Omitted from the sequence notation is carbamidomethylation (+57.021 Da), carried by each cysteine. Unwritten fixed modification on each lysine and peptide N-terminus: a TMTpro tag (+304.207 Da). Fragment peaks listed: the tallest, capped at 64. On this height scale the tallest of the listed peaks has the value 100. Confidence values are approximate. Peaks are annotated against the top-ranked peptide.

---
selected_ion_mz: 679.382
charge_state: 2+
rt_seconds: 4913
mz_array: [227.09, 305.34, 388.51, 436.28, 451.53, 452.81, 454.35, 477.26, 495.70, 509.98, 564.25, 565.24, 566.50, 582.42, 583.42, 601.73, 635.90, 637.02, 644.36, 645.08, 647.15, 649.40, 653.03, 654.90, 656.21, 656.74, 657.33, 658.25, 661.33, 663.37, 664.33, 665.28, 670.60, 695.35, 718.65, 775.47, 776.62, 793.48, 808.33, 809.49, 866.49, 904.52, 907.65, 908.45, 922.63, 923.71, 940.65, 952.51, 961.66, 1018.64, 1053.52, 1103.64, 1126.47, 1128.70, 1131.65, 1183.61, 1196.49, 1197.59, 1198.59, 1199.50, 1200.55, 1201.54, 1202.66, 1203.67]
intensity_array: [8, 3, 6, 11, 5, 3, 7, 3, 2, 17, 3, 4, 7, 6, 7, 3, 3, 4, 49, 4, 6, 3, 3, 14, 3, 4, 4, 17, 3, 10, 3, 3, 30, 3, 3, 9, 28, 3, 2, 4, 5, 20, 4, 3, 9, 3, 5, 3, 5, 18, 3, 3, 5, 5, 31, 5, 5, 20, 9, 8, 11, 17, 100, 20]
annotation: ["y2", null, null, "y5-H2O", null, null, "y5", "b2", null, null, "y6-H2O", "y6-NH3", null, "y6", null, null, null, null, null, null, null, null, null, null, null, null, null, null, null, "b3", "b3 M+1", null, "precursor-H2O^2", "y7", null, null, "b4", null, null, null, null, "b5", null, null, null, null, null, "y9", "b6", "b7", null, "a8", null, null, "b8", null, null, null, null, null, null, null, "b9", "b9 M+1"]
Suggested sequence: TAWLQGGLAH, almost certain
Mods: only the fixed ones
Matched intensity: 50%
Bonds covered: 9 of 9
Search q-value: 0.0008
Measured neutral mass: 1356.749 Da
Peptide ends: one end was not made by the enzyme

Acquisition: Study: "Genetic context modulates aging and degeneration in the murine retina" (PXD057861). Sample species: Mus musculus. Sample conditions: material: retina; mixed conditions: nine mouse strains at 4, 12 and 18 months, both sexes, plus pooled carrier channel. Proteins were subjected to digestion with trypsin. MS2 spectra: CID, acquired on Orbitrap Eclipse. Fragment tolerance: 0.5 m/z.